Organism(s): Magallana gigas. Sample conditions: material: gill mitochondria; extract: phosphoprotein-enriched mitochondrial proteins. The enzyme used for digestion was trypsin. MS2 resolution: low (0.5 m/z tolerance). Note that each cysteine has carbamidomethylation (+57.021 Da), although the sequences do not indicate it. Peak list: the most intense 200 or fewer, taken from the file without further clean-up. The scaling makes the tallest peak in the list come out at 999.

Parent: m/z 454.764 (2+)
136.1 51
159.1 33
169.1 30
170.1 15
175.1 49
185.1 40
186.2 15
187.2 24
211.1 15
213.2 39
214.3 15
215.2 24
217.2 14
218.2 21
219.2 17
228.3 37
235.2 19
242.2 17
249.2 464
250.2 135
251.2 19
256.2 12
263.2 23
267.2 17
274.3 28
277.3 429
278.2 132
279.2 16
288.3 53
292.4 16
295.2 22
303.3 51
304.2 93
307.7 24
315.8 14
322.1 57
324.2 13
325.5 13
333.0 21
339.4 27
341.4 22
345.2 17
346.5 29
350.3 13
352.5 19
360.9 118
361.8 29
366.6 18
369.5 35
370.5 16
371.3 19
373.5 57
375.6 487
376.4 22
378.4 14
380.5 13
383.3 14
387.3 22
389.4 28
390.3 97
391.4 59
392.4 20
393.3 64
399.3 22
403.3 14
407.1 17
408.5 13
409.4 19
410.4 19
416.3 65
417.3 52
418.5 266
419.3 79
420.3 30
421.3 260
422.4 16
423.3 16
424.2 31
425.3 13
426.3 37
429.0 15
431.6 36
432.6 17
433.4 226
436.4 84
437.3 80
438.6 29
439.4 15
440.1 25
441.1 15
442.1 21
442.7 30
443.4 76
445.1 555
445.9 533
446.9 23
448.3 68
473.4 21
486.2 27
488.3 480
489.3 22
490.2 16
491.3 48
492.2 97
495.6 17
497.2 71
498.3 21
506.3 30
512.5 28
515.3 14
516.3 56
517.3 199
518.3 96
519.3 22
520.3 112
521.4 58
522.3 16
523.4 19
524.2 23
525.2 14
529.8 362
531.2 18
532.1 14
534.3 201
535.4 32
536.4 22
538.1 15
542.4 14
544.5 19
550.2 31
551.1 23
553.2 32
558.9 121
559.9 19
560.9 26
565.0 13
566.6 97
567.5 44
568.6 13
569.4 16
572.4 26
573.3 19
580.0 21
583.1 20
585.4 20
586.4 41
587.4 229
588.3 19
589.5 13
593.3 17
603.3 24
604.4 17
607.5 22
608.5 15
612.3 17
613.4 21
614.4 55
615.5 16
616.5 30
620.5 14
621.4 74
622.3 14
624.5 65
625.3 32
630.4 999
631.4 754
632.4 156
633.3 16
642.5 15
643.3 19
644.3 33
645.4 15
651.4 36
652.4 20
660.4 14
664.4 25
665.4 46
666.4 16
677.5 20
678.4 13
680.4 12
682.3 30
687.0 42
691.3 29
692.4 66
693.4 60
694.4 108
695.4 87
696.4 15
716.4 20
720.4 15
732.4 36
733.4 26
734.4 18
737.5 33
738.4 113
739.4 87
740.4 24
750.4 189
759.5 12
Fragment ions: y1 at 175.1, y2 at 288.3, y4 at 488.3, y5 at 587.4, y6 at 750.4, y6²⁺ at 375.6, b2 at 159.1, b3 at 322.1, b4 at 421.3, b5 at 534.3, b6 at 621.4, y6-H2O at 732.4, b3-H2O at 304.2, b5-H2O at 516.3, b6-H2O at 603.3, b7-H2O at 716.4, immonium Y at 136.1, b4 13C at 422.4, y4 13C at 489.3, b5 13C at 535.4, y5 13C at 588.3, b6 13C at 622.3
Best candidate: ASYVLSIR (0.99)
Modifications: none; Calculated monoisotopic mass: 907.5127 Da; Intensity explained: 19%